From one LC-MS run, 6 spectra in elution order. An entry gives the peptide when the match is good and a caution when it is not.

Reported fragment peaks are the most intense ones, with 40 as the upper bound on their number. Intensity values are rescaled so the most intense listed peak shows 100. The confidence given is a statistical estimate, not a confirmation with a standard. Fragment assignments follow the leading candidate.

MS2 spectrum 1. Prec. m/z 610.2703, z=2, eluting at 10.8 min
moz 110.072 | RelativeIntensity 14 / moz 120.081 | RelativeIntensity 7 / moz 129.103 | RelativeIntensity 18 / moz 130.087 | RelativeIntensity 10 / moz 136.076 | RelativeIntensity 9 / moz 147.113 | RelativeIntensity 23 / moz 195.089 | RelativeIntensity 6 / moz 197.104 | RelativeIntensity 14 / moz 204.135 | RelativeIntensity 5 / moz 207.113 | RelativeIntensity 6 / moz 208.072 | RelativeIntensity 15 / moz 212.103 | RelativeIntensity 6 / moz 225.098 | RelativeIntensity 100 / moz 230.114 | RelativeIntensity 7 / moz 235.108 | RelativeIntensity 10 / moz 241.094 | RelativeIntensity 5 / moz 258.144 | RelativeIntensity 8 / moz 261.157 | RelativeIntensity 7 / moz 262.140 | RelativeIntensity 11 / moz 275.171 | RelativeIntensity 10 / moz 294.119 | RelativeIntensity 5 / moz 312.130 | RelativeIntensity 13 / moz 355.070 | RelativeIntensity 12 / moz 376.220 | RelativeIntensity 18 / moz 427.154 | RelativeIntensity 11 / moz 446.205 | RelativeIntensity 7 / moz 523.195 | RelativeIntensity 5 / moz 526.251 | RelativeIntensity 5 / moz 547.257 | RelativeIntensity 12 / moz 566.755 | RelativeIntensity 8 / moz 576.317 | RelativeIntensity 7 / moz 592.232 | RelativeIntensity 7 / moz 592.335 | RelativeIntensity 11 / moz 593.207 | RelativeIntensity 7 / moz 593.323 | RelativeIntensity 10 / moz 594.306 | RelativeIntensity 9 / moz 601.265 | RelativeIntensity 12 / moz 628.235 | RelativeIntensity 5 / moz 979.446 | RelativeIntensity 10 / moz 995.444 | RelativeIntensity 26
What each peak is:
147.11: y1+
995.44: y9+
566.76: y10++
225.10: b2+
312.13: b3+
427.15: b4+
628.24: b6+
129.10: y1-H2O+
130.09: y1-NH3+
294.12: b3-H2O+
523.20: b5-H2O+
197.10: a2+
601.27: prec-H2O++
446.21: internal-P[Oxidation]NAF
110.07: H immonium
120.08: F immonium
Peptide matches:
1. SHSDNSP[Oxidation]NAFK - likely
Precursor neutral mass: 1218.526 Da

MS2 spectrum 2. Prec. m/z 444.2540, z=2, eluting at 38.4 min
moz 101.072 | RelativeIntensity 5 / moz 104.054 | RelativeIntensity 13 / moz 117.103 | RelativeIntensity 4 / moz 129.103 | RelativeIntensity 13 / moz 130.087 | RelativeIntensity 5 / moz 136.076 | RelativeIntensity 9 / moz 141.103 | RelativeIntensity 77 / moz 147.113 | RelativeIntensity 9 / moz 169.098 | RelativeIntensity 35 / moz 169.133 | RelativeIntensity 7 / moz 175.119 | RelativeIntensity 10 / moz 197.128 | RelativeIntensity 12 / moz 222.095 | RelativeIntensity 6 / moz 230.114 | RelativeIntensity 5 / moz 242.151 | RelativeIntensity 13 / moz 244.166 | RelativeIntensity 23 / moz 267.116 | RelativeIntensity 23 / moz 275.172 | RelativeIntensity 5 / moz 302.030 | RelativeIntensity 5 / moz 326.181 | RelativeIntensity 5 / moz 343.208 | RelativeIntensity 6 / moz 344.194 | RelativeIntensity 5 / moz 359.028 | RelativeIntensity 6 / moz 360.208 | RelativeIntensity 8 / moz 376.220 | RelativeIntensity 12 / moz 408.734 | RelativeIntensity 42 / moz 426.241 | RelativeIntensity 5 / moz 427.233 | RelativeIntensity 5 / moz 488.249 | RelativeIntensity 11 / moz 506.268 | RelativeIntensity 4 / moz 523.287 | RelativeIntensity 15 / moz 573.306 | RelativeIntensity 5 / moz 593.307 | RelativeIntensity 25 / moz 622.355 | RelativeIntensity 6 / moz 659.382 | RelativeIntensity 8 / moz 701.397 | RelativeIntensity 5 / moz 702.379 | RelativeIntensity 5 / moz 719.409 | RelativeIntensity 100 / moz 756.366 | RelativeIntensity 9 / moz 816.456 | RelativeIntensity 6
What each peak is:
147.11: y1+
275.17: y2+
376.22: y3+
523.29: y4+
622.36: y5+
719.41: y6+
360.21: y6++
816.46: y7+
408.73: y7++
169.10: b2+
129.10: y1-H2O+
130.09: y1-NH3+
701.40: y6-H2O+
702.38: y6-NH3+
141.10: a2+
169.13: internal-PV-CO
197.13: internal-PV
230.11: internal-TQ
573.31: internal-PVFTQ
101.07: Q immonium
Peptide matches:
1. APPVFTQK - near certain
Molecular formula: C42H66N10O11 | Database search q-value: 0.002 | Source protein: Titin (TTN, Q8WZ42) | Location: 7383-7390 | Precursor neutral mass: 886.493 Da

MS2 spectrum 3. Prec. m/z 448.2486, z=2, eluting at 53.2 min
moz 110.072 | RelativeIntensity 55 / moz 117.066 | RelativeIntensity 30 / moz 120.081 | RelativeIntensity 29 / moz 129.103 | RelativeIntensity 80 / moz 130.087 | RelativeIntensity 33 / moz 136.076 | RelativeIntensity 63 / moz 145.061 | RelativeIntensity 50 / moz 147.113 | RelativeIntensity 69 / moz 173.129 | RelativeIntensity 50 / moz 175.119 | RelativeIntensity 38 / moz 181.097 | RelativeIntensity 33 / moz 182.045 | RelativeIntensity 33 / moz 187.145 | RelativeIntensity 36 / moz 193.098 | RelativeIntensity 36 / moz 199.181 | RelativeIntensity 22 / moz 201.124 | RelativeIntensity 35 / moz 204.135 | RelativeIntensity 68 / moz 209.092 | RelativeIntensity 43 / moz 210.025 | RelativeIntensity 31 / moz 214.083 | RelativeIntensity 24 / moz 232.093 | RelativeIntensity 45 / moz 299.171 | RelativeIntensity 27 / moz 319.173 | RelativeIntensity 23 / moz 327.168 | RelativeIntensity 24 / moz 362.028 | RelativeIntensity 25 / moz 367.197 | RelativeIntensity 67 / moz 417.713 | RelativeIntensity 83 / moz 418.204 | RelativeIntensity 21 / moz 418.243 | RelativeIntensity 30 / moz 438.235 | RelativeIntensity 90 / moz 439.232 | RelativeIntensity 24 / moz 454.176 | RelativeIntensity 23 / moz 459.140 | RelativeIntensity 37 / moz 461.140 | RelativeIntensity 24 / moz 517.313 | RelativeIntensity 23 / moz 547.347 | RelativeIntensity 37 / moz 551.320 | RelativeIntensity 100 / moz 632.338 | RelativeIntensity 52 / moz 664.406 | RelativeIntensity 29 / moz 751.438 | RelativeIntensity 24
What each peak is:
147.11: y1+
204.14: y2+
367.20: y3+
438.24: y4+
551.32: y5+
664.41: y6+
751.44: y7+
145.06: b2+
232.09: b3+
129.10: y1-H2O+
130.09: y1-NH3+
214.08: b3-H2O+
327.17: b4-H2O+
117.07: a2+
173.13: internal-SL-CO
201.12: internal-SL
136.08: Y immonium
Peptide matches:
1. SGSLIAYGK - near certain
Molecular formula: C40H66N10O13 | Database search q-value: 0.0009 | Source protein: NAD(P) transhydrogenase, mitochondrial (NNT, Q13423) | Location: 754-762 | Precursor neutral mass: 894.483 Da

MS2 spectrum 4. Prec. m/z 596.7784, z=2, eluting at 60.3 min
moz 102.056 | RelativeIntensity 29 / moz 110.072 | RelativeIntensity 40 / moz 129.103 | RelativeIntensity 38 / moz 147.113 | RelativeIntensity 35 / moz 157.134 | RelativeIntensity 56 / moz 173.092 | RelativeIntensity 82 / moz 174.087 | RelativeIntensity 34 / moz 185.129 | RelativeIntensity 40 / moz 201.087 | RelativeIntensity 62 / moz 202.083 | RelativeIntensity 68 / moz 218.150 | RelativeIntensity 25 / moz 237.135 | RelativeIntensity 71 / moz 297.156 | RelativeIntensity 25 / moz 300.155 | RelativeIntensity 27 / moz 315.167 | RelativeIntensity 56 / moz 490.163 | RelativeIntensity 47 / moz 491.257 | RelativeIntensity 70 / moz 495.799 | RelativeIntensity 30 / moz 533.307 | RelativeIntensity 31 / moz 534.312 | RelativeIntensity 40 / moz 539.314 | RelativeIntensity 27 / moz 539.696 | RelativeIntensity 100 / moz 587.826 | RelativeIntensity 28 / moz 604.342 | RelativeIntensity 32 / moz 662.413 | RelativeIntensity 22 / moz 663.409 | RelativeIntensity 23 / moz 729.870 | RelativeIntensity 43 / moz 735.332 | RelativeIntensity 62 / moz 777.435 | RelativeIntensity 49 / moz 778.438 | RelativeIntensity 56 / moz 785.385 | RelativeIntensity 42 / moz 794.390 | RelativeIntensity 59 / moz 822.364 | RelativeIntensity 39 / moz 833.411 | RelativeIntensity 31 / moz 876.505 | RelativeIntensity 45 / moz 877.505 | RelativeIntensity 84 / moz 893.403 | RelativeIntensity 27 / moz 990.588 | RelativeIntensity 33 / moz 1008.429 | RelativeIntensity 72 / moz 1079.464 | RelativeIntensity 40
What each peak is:
147.11: y1+
735.33: y6+
822.36: y7+
893.40: y8+
1008.43: y9+
1079.46: y10+
185.13: b2+
300.16: b3+
129.10: y1-H2O+
157.13: a2+
102.06: E immonium
Peptide matches:
1. IADASPDEGW[Trp->Kynurenin]K - very likely
Molecular formula: C51H77N13O20 | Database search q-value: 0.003 | Source protein: Titin (TTN, Q8WZ42) | Location: 19466-19476 | Precursor neutral mass: 1191.542 Da

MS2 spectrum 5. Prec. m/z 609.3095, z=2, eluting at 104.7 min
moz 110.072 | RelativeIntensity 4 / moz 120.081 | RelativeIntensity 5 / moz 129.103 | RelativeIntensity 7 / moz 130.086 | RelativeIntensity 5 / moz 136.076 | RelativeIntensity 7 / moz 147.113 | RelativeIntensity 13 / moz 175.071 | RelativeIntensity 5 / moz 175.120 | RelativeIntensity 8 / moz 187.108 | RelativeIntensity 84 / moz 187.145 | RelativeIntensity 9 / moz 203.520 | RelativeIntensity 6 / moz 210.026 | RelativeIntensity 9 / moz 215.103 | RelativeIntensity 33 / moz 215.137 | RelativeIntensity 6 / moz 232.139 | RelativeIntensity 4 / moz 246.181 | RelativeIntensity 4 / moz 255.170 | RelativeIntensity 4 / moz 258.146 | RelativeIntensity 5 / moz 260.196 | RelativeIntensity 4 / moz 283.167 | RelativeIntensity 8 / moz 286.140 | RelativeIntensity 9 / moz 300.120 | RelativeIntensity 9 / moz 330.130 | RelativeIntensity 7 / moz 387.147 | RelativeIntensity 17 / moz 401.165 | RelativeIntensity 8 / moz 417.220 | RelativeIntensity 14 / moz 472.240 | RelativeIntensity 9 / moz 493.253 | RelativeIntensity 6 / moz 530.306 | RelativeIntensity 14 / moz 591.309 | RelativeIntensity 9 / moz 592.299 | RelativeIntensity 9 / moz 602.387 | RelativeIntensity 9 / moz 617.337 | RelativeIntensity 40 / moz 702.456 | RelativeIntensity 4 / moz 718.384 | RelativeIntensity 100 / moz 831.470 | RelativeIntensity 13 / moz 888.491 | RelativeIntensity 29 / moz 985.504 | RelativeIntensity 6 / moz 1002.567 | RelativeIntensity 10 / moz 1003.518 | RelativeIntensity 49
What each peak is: none made
Peptide matches: unassigned
Precursor neutral mass: 1216.604 Da

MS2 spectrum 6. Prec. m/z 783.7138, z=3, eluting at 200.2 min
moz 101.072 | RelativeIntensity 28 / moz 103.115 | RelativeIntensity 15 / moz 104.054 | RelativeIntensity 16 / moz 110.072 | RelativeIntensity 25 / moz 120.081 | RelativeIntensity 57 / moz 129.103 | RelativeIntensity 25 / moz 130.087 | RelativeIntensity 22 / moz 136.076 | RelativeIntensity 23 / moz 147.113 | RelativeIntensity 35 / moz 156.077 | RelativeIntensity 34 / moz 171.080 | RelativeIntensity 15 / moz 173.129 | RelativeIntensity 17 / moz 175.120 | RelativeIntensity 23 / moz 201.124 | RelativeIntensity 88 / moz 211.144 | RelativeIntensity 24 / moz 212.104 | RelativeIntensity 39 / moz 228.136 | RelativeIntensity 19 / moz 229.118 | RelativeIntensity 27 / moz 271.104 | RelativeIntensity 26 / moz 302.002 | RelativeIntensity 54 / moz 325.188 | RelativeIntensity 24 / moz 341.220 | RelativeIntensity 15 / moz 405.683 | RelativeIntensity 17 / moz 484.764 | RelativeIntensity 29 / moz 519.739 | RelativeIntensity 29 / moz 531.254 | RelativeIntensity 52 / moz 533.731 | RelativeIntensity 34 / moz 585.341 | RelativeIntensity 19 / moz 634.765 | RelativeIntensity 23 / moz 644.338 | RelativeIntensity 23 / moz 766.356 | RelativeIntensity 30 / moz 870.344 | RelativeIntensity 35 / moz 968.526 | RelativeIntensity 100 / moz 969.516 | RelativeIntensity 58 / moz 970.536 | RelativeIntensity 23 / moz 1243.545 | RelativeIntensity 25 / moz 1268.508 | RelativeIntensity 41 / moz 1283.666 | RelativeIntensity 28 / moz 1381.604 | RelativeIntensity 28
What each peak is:
156.08: y1+
271.10: y2+
531.25: y4+
644.34: y5+
968.53: y8+
484.76: y8++
1283.67: y11+
229.12: b2+
870.34: b7+
533.73: b9++
1268.51: b11+
634.77: b11++
1381.60: b12+
201.12: a2+
211.14: internal-LP
212.10: internal-PN
228.14: internal-NL
325.19: internal-LPN
341.22: internal-NLL
585.34: internal-PNLLF
101.07: Q immonium
104.05: M immonium
110.07: H immonium
120.08: F immonium
Peptide matches:
1. DIQNM[Oxidation]HDPVSDLPNLLFLDH - very likely
Molecular formula: C103H157N27O34S | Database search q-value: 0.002 | Source protein: Nebulette (NEBL, O76041) | Location: 272-291 | Precursor neutral mass: 2348.120 Da

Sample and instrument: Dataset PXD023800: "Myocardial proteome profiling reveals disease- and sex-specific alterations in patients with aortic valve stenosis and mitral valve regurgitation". The biological material was derived from Homo sapiens. Left ventricular myocardial biopsies from patients with aortic valve stenosis, mitral valve regurgitation and healthy donor hearts were profiled by label-free proteomics to find disease- and sex-specific protein changes. Individual samples were measured on an Orbitrap Fusion, and a pooled reference peptide mix from all groups was measured on a Q Exactive HF-X. Conditions of this sample: run type: pooled QC; method: Q Exactive HF-X, label-free data-dependent acquisition, unfractionated. The proteins underwent trypsin digestion. MS2 fragmentation method: HCD.